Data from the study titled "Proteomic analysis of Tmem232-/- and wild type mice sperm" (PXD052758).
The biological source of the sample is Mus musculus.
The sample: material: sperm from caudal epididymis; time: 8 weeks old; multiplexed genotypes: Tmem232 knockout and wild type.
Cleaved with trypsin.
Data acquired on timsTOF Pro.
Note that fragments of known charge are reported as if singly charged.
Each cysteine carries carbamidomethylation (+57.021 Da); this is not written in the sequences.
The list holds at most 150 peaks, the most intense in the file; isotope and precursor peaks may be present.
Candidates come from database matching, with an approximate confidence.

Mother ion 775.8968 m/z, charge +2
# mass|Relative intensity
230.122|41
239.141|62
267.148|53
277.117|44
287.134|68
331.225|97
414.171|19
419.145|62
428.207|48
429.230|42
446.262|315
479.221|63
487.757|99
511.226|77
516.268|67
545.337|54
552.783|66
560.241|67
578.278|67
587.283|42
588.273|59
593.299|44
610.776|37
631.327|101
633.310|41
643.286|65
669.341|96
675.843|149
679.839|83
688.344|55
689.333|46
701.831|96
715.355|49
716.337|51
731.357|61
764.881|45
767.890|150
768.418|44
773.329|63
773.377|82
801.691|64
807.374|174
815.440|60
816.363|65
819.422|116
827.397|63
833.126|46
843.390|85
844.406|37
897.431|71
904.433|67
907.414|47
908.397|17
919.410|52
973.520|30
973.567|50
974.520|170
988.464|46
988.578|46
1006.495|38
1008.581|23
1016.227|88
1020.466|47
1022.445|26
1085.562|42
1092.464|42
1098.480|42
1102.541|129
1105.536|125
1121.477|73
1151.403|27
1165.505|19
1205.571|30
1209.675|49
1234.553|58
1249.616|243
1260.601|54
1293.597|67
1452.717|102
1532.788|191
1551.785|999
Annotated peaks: 429.230 = y4-NH3, 446.262 = y4, 545.337 = y5, 578.278 = b5, 610.776 = b10++, 675.843 = y11++, 715.355 = b6, 819.422 = y7-NH3, 843.390 = b7, 973.520 = y8, 988.464 = b8-H2O, 1102.541 = y9, 1105.536 = b9, 1249.616 = y10
Rank 1: VTTFEHQYVN[+0.9840]AIK (0.40)
Precursor neutral mass: 1549.779 Da